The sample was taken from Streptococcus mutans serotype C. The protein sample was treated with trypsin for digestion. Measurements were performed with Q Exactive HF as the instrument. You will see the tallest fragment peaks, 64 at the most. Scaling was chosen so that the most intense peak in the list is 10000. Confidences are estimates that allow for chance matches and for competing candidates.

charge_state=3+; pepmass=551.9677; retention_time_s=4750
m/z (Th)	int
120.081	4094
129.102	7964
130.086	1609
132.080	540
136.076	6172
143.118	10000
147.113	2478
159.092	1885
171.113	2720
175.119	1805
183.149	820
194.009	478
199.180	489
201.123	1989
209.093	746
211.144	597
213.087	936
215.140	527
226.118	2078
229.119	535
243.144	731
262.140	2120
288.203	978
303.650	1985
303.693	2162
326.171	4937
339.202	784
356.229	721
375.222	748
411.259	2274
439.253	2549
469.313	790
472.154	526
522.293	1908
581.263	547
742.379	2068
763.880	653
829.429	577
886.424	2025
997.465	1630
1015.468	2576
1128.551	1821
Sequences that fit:
  GLLNKIEGSGYFLDK (confidence 0.99)
Elemental formula: C76H120N18O23 | Theoretical neutral mass: 1652.8774 Da | Intensity explained: 65% | Cleavages seen: 9 of 14 | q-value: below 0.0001 | Protein's organism: Streptococcus mutans | Precursor neutral mass: 1652.881 Da
Peak identities:
imm. F: 120.081
y1-H2O: 129.102
y1-NH3: 130.086
imm. Y: 136.076
a2: 143.118
y1: 147.113
b2: 171.113
int. LD-CO: 201.123
int. LD: 229.119
int. NK: 243.144
y2: 262.140
int. LNK: 356.229
y3: 375.222
int. LLNK: 469.313
y4: 522.293
y6: 742.379
y8: 886.424
y9-H2O: 997.465
y9: 1015.468
y10: 1128.551